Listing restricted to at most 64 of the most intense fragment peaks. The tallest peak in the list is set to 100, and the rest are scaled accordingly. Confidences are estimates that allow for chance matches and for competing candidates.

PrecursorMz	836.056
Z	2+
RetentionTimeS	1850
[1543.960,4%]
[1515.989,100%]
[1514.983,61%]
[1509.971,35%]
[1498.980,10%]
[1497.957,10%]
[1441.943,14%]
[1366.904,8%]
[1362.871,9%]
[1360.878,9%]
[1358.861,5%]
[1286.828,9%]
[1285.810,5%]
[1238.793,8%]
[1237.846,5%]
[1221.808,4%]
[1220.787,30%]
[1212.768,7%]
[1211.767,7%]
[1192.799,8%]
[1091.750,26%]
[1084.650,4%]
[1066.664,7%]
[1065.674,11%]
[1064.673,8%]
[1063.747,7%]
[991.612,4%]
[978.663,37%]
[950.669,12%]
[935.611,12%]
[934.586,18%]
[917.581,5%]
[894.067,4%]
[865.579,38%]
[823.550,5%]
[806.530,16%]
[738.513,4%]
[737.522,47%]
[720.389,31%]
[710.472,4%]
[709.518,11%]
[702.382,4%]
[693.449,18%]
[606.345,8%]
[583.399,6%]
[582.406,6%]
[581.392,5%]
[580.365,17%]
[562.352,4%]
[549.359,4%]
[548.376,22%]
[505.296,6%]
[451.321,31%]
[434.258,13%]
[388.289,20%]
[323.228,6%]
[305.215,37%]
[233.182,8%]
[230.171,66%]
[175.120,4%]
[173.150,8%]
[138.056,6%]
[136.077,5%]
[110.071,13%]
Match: (tmtpro)-K(tmtpro)AGLLEK(tmtpro)
Match confidence: probable
PTMs: a TMTpro tag on the N-terminus, a TMTpro tag on K1 and a TMTpro tag on K7
Chemical formula: C58[13C]21H138N12[15N]6O19
Monoisotopic mass: 1670.0912 Da
Explained intensity: 36%
Protein match: Arginase-1 (Arg1, Q61176)
Residues: 33-39
Taxon: Mus musculus
Observed mass: 1670.097 Da
Residues whose order the peaks leave open: A2-G3
Fragment matches:
305.215: cleaved tag
451.321: y1+
562.352: y2-H2O+
580.365: y2+
693.449: y3+
709.518: a1+
737.522: b1+
806.530: y4+
865.579: b3+
934.586: y6+
950.669: a4+
978.663: b4+
1063.747: a5+
1091.750: b5+
1192.799: a6+
1220.787: b6+

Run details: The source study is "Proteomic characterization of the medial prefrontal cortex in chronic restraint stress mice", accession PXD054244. Biological source: Mus musculus. Experimental condition: material: medial prefrontal cortex. The proteins were cleaved with trypsin. The mass spectrometer was Orbitrap Fusion Lumos.